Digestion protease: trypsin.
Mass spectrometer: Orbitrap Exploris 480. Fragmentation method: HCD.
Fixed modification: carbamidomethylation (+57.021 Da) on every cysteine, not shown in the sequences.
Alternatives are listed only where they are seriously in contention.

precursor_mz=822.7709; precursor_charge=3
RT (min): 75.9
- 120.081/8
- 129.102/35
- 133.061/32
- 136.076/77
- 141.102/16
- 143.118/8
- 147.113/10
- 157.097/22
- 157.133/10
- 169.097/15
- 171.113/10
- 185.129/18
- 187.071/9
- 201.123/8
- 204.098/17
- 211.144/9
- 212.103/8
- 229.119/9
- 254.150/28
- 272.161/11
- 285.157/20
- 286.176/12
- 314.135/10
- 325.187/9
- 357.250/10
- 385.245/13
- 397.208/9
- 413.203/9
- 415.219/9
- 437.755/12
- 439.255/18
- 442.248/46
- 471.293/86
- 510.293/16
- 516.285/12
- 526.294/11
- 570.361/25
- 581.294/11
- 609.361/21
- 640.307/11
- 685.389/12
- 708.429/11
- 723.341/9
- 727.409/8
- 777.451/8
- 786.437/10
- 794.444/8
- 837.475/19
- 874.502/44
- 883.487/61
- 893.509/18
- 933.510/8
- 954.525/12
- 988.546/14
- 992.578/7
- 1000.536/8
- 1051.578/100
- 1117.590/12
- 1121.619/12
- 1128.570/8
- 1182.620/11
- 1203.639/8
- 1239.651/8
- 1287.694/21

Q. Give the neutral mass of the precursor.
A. 2465.291 Da = 3 × (m/z − 1.00728).

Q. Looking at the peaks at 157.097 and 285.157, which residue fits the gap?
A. The observed gap, 128.060, agrees with the residue mass of glutamine (Q), 128.059.

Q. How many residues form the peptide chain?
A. Residues: 23.

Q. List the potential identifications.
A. GVQPLLDAVVEYMPAPTDVPNIK, almost certain, 99%

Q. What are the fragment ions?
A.
  129.10 a2
  136.08 immonium Y
  141.10 int(PA-CO)
  143.12 int(AV-CO)
  147.11 y1
  157.10 b2
  169.10 int(PA)
  171.11 int(AV)
  187.07 int(DA)
  201.12 int(LD-CO)
  211.14 int(PL)
  212.10 int(PN)
  229.12 int(LD)
  285.16 b3
  314.14 int(PTD)
  325.19 int(VQP)
  413.20 int(PTDV)
  439.26 int(PLLD)
  442.25 y8²⁺
  471.29 y4
  510.29 int(PLLDA)
  526.29 y10²⁺
  570.36 y5
  581.29 int(PAPTDV)
  609.36 int(PLLDAV)
  685.39 y6
  786.44 y7
  794.44 b8
  883.49 y8
  893.51 b9
  954.53 y9
  992.58 b10
  1051.58 y10
  1121.62 b11
  1182.62 y11

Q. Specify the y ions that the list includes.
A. y1, y4, y5, y6, y7, y8, y9, y10 and y11.

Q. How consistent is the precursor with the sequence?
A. By calculation the m/z is 822.7698, which means an error of +1.3 ppm.

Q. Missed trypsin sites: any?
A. No, none.

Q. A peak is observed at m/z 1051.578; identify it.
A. The signal at m/z 1051.578 is annotated y10: the last 10 residues (PAPTDVPNIK), charge 1+.